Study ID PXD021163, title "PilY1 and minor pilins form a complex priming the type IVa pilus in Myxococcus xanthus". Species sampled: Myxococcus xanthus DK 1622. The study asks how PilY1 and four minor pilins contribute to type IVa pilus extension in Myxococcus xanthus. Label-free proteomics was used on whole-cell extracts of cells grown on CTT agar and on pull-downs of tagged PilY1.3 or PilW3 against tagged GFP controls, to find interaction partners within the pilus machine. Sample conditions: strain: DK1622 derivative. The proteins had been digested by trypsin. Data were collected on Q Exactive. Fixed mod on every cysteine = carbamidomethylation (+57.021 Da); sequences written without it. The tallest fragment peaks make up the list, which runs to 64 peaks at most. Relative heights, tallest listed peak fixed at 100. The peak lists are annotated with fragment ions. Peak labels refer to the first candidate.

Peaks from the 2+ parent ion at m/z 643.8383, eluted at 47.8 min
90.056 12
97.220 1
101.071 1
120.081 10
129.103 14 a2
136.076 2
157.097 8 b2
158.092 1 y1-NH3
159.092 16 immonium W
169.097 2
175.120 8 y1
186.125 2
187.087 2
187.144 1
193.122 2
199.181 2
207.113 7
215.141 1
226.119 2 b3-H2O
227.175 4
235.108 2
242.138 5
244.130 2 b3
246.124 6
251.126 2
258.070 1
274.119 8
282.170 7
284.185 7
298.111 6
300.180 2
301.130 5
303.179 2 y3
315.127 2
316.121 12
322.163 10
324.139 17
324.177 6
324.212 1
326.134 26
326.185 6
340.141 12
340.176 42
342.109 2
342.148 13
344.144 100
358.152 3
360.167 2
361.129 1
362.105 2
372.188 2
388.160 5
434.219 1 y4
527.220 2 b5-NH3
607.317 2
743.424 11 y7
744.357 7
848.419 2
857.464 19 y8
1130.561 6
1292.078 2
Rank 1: GVSWNVPIMGAR
Reliability: 0.99
Modified residues: none
Calculated monoisotopic mass: 1285.6601 Da
Share of listed intensity explained: 19%
Bond coverage: 7 of 11
Protein match: Lipoprotein (MXAN_4344, Q1D4A6)
Organism: Myxococcus xanthus